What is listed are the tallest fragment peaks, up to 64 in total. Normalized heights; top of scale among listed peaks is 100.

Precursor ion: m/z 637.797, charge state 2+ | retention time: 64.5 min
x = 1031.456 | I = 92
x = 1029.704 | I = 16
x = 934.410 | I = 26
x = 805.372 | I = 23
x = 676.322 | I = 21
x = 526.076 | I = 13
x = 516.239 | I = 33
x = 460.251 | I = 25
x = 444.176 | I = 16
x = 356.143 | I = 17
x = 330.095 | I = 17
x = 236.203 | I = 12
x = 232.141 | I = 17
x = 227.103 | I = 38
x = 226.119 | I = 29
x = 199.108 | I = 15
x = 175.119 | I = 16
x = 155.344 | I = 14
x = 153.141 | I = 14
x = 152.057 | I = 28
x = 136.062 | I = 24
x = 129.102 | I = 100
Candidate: KDPEESEVEGR
P(correct): 0.99
PTMs: none | Molecular formula: C51H83N15O23 | Cleavages seen: 7 of 10 | Protein match: D-arabinitol dehydrogenase ArbD, putative (AFUA_5G08900, Q4WUL7) | Position in protein: 51-61
Peak annotations:
175.119 → y1
226.119 → b2-H2O
227.103 → b2-NH3
232.141 → y2
356.143 → internal PEE
460.251 → y4
516.239 → y9^2+
676.322 → y6
805.372 → y7
934.410 → y8
1031.456 → y9

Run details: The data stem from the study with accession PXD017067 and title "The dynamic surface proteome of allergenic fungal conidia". Sample conditions: strain: CEA10; material: resting conidia. Enzymatic digestion was performed using trypsin. Instrument | Q Exactive.